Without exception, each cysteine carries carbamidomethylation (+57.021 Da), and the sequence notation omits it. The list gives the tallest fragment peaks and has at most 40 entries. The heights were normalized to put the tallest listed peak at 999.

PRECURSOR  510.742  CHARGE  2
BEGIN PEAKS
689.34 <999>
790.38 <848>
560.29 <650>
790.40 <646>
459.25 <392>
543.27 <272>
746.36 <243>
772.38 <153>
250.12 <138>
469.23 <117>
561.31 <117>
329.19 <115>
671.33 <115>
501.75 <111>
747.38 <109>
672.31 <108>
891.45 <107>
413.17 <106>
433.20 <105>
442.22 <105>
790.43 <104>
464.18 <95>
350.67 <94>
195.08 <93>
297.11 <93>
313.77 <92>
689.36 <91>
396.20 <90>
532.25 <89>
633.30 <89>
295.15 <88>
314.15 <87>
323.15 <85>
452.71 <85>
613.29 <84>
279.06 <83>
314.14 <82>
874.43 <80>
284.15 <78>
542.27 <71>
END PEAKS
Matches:
1) ETTETFHR, 99%
PTMs: none
Explained intensity: 51%
Bonds covered: 4 of 7
Protein: Di-N-acetylchitobiase (ctbs, A0A8D0DE92)
Protein positions: 140-147
Measured neutral mass: 1019.469 Da
Annotated peaks: 459.25 is y3, 560.29 is y4, 689.34 is y5, 790.38 is y6, 295.15 is y2-NH3, 442.22 is y3-NH3, 543.27 is y4-NH3, 671.33 is y5-H2O, 672.31 is y5-NH3, 772.38 is y6-H2O

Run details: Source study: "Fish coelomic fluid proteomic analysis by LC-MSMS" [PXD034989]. The proteins had been digested by trypsin. These spectra were measured on timsTOF Pro.